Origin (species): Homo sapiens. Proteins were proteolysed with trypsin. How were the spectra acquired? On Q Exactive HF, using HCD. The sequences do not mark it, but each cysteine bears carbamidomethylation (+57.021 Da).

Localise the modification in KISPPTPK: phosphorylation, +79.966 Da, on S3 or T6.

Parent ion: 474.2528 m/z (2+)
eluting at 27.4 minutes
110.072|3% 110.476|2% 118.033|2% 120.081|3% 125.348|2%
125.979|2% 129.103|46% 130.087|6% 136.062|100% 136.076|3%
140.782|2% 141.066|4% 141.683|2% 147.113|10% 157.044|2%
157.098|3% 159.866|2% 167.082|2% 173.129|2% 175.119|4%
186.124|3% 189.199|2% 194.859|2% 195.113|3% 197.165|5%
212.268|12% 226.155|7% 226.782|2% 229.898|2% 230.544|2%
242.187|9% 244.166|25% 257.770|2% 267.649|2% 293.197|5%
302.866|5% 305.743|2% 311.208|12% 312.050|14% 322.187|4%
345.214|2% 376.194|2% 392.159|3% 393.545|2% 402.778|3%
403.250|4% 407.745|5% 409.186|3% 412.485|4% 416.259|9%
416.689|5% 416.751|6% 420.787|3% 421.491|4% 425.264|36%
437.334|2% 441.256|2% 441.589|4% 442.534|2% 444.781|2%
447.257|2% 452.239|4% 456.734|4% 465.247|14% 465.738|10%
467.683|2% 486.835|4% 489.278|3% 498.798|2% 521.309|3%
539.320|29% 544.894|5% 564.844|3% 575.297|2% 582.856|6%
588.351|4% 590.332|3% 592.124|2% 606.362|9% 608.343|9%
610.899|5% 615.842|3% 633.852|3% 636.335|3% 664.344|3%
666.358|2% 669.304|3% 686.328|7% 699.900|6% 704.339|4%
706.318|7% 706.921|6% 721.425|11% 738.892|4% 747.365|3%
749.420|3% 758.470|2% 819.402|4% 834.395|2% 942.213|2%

The assignment to S3 agrees with y3 at 345.214, b3 at 409.186 and y5 at 539.320, while the assignment to T6 does not. Site = S3; peptide = KIS(+79.97)PPTPK.

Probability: 0.99
Peak assignments: y1-H2O (129.103), y1-NH3 (130.087), y1 (147.113), y2-H2O (226.155), b2 (242.187), y2 (244.166), b3-H3PO4 (311.208), y3 (345.214), b3-NH3 (392.159), b3 (409.186), precursor-H3PO4++ (425.264), precursor-H2O++ (465.247), precursor-NH3++ (465.738), y5-H2O (521.309), y5 (539.320), b6-H3PO4 (606.362), y6-H3PO4 (608.343), b6-H2O (686.328), b6 (704.339), y6 (706.318), y7-H3PO4 (721.425), y7 (819.402)